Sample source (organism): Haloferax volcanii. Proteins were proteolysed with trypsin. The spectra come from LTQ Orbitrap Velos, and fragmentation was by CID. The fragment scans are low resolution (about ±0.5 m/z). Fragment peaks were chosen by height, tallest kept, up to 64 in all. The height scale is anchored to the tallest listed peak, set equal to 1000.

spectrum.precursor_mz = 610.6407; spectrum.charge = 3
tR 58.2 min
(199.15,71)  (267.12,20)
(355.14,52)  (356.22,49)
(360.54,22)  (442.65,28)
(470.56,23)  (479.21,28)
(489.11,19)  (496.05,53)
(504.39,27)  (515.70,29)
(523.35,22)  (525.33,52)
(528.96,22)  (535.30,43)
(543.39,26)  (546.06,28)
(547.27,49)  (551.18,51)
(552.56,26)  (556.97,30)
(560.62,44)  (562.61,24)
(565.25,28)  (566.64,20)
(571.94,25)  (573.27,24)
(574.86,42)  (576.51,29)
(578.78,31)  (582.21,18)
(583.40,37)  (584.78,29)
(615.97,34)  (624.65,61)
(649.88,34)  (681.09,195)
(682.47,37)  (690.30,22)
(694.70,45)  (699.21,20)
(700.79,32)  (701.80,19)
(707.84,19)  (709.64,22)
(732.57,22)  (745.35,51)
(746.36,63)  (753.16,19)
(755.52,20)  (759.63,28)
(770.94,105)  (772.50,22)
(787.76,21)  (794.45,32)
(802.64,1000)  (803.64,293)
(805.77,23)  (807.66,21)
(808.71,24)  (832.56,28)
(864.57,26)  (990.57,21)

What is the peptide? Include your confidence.
LINELQEGPEEM[Oxidation]QKR
Posterior probability: 99%

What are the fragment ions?
199.15 a2 | 583.40 b5 | 681.09 y11^2+ | 802.64 y13^2+ | 990.57 y8

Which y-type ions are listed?
y8, y11 and y13.